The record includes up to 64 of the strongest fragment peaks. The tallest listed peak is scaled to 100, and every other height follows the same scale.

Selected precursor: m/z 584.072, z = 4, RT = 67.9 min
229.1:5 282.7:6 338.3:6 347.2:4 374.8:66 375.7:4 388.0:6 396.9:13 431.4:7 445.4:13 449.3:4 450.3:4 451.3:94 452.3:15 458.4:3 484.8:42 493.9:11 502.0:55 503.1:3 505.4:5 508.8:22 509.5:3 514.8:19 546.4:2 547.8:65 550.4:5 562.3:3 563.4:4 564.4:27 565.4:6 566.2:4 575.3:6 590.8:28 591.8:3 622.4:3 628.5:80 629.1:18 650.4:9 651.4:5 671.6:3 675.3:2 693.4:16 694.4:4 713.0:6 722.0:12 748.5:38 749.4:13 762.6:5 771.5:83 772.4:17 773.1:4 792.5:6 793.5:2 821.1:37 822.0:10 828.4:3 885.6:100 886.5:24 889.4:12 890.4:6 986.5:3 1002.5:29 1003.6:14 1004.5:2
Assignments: 396.9 (y4^2), 451.3 (y1), 546.4 (y2-18), 547.8 (b6^2), 564.4 (y2), 565.4 (y2+i), 675.3 (y3-18), 693.4 (y3), 694.4 (y3+i), 722.0 (b9^2), 771.5 (b10^2), 792.5 (y4), 793.5 (y4+i), 821.1 (b11^2), 885.6 (b12^2)
Match: (tmtpro)-FRDEELSC(cam)TVVELK(tmtpro)
Match probability: 0.99
Formula: C90[13C]14H171N21[15N]4O32S; Monoisotopic mass: 2332.2594 Da; Cleavages seen: 6 of 13; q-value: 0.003; From protein: Alpha-1-antichymotrypsin (SERPINA3, P01011); Protein positions: 254-267; Protein's organism: Homo sapiens; Termini: one end was not made by the enzyme

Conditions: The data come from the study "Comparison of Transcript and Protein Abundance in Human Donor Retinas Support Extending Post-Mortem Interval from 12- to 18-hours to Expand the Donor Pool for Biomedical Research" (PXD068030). The sample was sourced from Homo sapiens. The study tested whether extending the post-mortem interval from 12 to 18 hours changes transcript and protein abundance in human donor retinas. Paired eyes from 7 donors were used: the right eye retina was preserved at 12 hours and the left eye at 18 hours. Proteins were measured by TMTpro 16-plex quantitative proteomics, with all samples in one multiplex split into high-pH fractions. Sample conditions: material: retina (macular punch inferior to fovea); mixed in multiplex: post-mortem interval 12 h and 18 h, 7 donors; fraction: high pH fraction 26% acetonitrile. Enzyme: trypsin. Peptides were fragmented with CID and the spectra were recorded on Orbitrap Eclipse. Fragment masses are of low resolution, good to about 0.5 m/z.